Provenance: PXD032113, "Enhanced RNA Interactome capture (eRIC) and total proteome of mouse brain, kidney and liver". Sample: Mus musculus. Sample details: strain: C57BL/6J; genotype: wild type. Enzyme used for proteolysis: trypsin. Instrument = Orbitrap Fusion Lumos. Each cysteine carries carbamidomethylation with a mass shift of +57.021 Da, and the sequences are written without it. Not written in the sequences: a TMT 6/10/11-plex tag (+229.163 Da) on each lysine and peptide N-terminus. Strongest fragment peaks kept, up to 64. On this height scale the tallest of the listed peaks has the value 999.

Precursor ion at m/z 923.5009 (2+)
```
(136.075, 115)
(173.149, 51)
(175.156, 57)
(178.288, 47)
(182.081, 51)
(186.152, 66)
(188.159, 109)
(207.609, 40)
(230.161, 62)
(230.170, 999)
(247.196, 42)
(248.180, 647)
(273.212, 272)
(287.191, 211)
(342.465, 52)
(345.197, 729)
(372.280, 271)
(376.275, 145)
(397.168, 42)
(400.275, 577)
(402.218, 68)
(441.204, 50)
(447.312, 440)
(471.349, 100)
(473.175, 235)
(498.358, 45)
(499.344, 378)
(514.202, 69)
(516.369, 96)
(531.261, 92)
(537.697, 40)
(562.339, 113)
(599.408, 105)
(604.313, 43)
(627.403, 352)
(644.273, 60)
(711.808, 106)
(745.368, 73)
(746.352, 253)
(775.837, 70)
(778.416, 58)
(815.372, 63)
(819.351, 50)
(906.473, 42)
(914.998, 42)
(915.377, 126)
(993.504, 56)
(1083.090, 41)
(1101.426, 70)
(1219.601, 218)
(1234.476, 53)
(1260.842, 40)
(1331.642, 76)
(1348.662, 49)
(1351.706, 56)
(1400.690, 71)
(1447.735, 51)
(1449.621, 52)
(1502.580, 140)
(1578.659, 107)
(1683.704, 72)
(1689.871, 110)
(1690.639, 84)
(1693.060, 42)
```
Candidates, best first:
  GLVQPESQSEDAK - 0.99
Chemical formula: C73[13C]8H134N18[15N]2O28
Precursor error: -0.7 ppm
Intensity explained: 44%
Bond coverage: 10 of 12
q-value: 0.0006
Protein: Transport and Golgi organization protein 1 homolog (Mia3, Q8BI84)
Protein positions: 462-474
Taxon: Mus musculus
Measured neutral mass: 1844.987 Da
Order not fixed by the main ion series: P5-E6, S9-E10
Assignments:
```
(136.075, 115) n/a
(173.149, 51) n/a
(175.156, 57) n/a
(178.288, 47) n/a
(182.081, 51) n/a
(186.152, 66) n/a
(188.159, 109) n/a
(207.609, 40) n/a
(230.161, 62) n/a
(230.170, 999) tag ion
(247.196, 42) n/a
(248.180, 647) n/a
(273.212, 272) n/a
(287.191, 211) b1
(342.465, 52) n/a
(345.197, 729) n/a
(372.280, 271) a2
(376.275, 145) y1
(397.168, 42) n/a
(400.275, 577) b2
(402.218, 68) n/a
(441.204, 50) n/a
(447.312, 440) y2
(471.349, 100) a3
(473.175, 235) n/a
(498.358, 45) n/a
(499.344, 378) b3
(514.202, 69) n/a
(516.369, 96) n/a
(531.261, 92) n/a
(537.697, 40) n/a
(562.339, 113) y3
(599.408, 105) a4
(604.313, 43) n/a
(627.403, 352) b4
(644.273, 60) n/a
(711.808, 106) n/a
(745.368, 73) n/a
(746.352, 253) n/a
(775.837, 70) n/a
(778.416, 58) y5
(815.372, 63) n/a
(819.351, 50) n/a
(906.473, 42) y6
(914.998, 42) n/a
(915.377, 126) n/a
(993.504, 56) y7
(1083.090, 41) n/a
(1101.426, 70) n/a
(1219.601, 218) y9
(1234.476, 53) n/a
(1260.842, 40) n/a
(1331.642, 76) n/a
(1348.662, 49) n/a
(1351.706, 56) n/a
(1400.690, 71) n/a
(1447.735, 51) n/a
(1449.621, 52) n/a
(1502.580, 140) n/a
(1578.659, 107) n/a
(1683.704, 72) n/a
(1689.871, 110) n/a
(1690.639, 84) n/a
(1693.060, 42) n/a
```